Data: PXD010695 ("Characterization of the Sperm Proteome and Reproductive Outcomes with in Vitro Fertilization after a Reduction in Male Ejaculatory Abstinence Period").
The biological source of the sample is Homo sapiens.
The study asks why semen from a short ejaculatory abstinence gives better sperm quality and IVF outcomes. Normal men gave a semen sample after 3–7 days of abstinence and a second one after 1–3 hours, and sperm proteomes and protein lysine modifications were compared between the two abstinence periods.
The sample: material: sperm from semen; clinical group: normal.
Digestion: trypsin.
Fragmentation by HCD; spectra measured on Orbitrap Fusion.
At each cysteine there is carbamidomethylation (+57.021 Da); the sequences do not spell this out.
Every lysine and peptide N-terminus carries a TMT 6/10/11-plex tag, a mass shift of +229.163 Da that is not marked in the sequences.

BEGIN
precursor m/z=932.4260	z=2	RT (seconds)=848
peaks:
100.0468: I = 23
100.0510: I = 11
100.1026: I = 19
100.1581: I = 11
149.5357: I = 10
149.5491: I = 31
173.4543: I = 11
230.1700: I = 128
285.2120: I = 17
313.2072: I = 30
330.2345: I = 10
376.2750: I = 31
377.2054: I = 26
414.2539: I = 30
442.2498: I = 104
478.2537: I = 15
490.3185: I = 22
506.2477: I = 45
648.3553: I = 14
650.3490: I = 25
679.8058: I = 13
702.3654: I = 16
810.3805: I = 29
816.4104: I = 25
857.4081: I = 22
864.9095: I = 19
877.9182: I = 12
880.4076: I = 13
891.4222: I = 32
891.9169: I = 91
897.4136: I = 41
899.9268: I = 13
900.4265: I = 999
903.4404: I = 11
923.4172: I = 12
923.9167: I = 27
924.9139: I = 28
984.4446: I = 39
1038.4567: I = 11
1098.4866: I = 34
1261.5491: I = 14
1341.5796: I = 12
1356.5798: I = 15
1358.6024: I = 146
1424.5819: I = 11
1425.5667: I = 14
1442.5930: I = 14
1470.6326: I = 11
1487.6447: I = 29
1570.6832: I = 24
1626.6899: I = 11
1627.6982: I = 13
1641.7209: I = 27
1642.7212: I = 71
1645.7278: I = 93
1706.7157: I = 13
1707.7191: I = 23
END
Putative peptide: M[+15.9949]EPYNSSCCNK
Probability: 0.99
Other candidates: nothing close
Modified residues: oxidation on M1; Calculated monoisotopic mass: 1862.8367 Da; Explained intensity: 71%; Bonds covered: 10 of 10; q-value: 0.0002; Species: Homo sapiens; Order taken from the database: none
Marked peaks:
- 376.2750: y1 +K
- 490.3185: y2 +N
- 650.3490: y3 +C
- 810.3805: y4 +C
- 897.4136: y5 +S
- 984.4446: y6 +S
- 1098.4866: y7 +N
- 1261.5491: y8 +Y
- 1358.6024: y9 +P
- 679.8058: y9^2
- 1487.6447: y10 +E
- 377.2054: b1 +M[+15.9949]
- 506.2477: b2 +E
- 880.4076: b5 +PYN
- 1341.5796: y9-NH3
- 442.2498: b2-CH4SO
- 702.3654: b4-CH4SO
- 816.4104: b5-CH4SO
- 903.4404: b6-CH4SO
- 1424.5819: b10-CH4SO
- 478.2537: a2
- 900.4265: prec-CH4SO^2
- 923.4172: prec-H2O^2
- 923.9167: prec-NH3^2
- 230.1700: cleaved tag